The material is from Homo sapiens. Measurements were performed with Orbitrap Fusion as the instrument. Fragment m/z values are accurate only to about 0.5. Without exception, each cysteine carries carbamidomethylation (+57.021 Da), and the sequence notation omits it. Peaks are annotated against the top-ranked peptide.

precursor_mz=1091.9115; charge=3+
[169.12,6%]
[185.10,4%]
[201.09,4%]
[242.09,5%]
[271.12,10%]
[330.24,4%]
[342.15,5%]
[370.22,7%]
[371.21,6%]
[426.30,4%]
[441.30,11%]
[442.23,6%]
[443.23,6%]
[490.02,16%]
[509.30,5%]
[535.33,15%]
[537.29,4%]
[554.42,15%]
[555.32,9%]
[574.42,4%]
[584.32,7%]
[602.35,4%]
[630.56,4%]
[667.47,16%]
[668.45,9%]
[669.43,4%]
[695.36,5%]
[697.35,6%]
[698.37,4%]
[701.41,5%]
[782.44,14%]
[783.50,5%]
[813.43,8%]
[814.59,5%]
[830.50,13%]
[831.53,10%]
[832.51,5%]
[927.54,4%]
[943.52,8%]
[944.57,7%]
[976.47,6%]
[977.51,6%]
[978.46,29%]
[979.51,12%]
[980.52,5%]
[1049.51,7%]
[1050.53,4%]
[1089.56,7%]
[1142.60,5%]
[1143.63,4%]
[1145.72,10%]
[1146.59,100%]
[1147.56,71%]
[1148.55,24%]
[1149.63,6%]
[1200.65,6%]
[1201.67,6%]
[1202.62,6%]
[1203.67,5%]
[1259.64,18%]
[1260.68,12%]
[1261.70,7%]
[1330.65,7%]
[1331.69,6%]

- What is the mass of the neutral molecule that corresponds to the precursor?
  First m/z − 1.00728, then × 3: 3272.713 Da.

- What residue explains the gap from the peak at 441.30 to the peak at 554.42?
  Taking the difference yields 113.12, in agreement with leucine or isoleucine (L/I), residue mass 113.08.

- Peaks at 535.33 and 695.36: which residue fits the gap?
  It works out to 160.03, which fits cysteine (C) with carbamidomethylation (residue mass 160.03).

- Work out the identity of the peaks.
    271.12 b3
  370.22 b4
  441.30 b5
  490.02 y9 2+
  535.33 y5
  537.29 b6-NH3
  554.42 b6
  667.47 b7
  668.45 b7 isotope
  695.36 y6
  782.44 y7
  783.50 y7 isotope
  830.50 b8
  943.52 b9
  978.46 y9
  979.51 y9 isotope
  1049.51 y10
  1050.53 y10 isotope
  1146.59 y11
  1147.56 y11 isotope
  1200.65 b11
  1259.64 y12
  1260.68 y12 isotope
  1330.65 y13
  1331.69 y13 isotope

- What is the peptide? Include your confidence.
  AAQVALLYLQELAEELSTALPAPVSCPEGPK(+8.01) 0.99

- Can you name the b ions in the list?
  b3, b4, b5, b6, b7, b8, b9 and b11.

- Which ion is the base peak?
  mz=1146.59; ion=y11; description=the last 11 residues (PAPVSCPEGPK), charge 1+